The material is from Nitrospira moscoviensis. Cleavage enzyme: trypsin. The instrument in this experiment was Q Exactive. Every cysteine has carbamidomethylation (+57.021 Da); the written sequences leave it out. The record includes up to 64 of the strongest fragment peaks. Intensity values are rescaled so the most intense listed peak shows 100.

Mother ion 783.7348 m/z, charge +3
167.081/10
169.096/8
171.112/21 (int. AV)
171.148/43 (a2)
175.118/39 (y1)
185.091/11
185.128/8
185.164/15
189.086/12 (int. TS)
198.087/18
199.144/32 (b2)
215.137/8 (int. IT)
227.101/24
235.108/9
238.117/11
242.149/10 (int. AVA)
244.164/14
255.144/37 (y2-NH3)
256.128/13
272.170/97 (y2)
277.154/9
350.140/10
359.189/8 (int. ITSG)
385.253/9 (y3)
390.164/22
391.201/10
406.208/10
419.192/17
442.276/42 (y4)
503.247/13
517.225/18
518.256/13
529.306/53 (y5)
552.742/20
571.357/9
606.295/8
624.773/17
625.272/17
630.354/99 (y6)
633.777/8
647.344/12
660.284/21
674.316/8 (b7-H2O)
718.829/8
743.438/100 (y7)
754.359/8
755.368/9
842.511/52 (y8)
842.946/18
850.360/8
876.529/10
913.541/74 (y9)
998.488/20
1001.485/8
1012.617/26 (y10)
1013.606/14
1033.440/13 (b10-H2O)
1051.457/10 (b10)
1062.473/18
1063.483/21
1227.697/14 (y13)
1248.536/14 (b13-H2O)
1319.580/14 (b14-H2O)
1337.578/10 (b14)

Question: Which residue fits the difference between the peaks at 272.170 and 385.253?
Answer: A residue mass of 113.084, that of leucine or isoleucine (L/I), matches the observed gap of 113.083.

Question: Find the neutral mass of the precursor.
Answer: Neutral mass: 2348.183 Da; formula: (m/z − 1.00728) × 3.

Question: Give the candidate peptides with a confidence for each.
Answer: VVGTN[Deamidated]GYEETAGSAVAVITSGIPR [90%]

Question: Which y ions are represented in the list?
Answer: y1, y2, y3, y4, y5, y6, y7, y8, y9, y10 and y13.

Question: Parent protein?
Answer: Malate dehydrogenase (mdh, A0A0K2GHM5), residues 60 to 83.

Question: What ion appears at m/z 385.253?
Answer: Peak m/z 385.253 -> y3: the last 3 residues (IPR), charge 1+.

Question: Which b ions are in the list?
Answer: b2, b10 and b14.